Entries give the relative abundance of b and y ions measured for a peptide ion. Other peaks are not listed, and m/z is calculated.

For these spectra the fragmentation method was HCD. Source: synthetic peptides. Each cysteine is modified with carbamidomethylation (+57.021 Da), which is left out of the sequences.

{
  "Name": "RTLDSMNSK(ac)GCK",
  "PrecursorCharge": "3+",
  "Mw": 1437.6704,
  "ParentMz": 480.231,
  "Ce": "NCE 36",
  "x": [147.113,307.143,364.165,371.240,486.267,534.270,573.299,621.302,704.340,735.345,818.383,905.415],
  "I": [230,230,530,180,1000,250,860,310,190,260,90,130],
  "label": ["y(1)","y(2)","y(3)","b(3)","b(4)","y(4)","b(5)","y(5)","b(6)","y(6)","b(7)","b(8)"]
}

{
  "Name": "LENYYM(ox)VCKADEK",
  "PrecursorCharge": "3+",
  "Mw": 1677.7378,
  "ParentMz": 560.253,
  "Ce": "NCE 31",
  "x": [147.113,243.134,276.155,357.177,375.676,391.182,425.210,462.219,498.728,580.260,590.314,661.791,718.813,750.345,783.334,849.413,996.449],
  "I": [617,1000,1000,200,33,233,50,350,183,617,250,350,500,667,300,617,350],
  "label": ["y(1)","b(2)","y(2)","b(3)","y(6)++","y(3)","y(7)++","y(4)","y(8)++","y(9)++","y(5)","y(10)++","y(11)++","y(6)","y(12)++","y(7)","y(8)"]
}

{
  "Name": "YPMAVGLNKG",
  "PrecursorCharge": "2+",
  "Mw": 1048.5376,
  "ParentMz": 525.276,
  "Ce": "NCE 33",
  "x": [204.134,261.123,318.177,392.164,443.744,463.201,488.283,587.351,658.388,789.429,886.482],
  "I": [160,410,320,100,1000,160,460,510,850,720,370],
  "label": ["y(2)","b(2)","y(3)","b(3)","y(9)++","b(4)","y(5)","y(6)","y(7)","y(8)","y(9)"]
}

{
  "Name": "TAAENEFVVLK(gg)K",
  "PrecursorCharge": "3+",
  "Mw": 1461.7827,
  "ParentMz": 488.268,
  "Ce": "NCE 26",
  "x": [147.113,173.092,244.129,251.671,301.205,350.739,373.172,389.251,424.274,487.215,502.335,545.816,601.403,610.338,616.257,645.856,681.375,700.472,763.326,847.540,862.394,961.463,976.583,1090.625],
  "I": [30,200,40,20,110,50,30,250,20,60,570,40,1000,20,440,170,40,510,250,130,90,20,20,20],
  "label": ["y(1)","b(2)","b(3)","y(3)++","y(4)++","y(5)++","b(4)","y(2)","y(6)++","b(5)","y(3)","y(8)++","y(4)","y(9)++","b(6)","y(10)++","y(11)++","y(5)","b(7)","y(6)","b(8)","b(9)","y(7)","y(8)"]
}

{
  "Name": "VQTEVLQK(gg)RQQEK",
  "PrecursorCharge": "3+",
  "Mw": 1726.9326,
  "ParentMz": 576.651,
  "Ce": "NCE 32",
  "x": [147.113,228.134,276.155,329.182,465.759,529.789,532.273,586.331,635.865,688.374,700.386,750.910,814.939,930.512,1058.570,1171.654,1270.723],
  "I": [20,150,20,10,10,50,30,160,160,40,160,1000,140,40,50,40,10],
  "label": ["y(1)","b(2)","y(2)","b(3)","y(6)++","y(7)++","y(4)","y(8)++","y(9)++","y(5)","y(10)++","y(11)++","y(12)++","y(6)","y(7)","y(8)","y(9)"]
}